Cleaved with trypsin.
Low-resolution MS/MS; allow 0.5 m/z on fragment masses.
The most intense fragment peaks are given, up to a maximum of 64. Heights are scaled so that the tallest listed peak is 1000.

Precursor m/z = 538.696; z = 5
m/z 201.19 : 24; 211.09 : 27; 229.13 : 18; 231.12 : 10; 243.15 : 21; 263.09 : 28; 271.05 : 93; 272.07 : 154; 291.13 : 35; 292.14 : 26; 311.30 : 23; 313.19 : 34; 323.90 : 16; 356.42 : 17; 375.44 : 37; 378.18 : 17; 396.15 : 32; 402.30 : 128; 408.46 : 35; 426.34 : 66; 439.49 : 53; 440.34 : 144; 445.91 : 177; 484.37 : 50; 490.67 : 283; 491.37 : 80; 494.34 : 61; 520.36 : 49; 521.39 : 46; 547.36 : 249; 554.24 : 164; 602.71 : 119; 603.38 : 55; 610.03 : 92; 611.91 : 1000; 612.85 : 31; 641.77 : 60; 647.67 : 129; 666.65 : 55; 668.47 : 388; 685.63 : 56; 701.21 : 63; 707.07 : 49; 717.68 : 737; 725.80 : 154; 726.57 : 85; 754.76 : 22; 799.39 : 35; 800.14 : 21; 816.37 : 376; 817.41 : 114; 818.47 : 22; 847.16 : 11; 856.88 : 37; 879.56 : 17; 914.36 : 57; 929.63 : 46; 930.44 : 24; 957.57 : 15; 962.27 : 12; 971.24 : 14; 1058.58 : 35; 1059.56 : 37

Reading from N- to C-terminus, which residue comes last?
K (lysine).

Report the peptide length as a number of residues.
24 residues.

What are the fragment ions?
272.07 y4++
291.13 y2
440.34 b5
490.67 y8++
547.36 y9++
610.03 y15+++
647.67 y16+++
668.47 y11++
717.68 y18+++
725.80 y12++ or b14-H2O++
856.88 y14++
914.36 y15++

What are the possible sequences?
#1 ILAAAVPLLDDFDIELTEAHHNK(+8)K(+8): 99%

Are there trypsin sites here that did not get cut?
It has none.

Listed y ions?
y2, y4, y8, y9, y11, y14, y15, y16 and y18.

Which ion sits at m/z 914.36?
m/z 914.36 represents y15++, namely the last 15 residues (DDFDIELTEAHHNKK), charge 2+.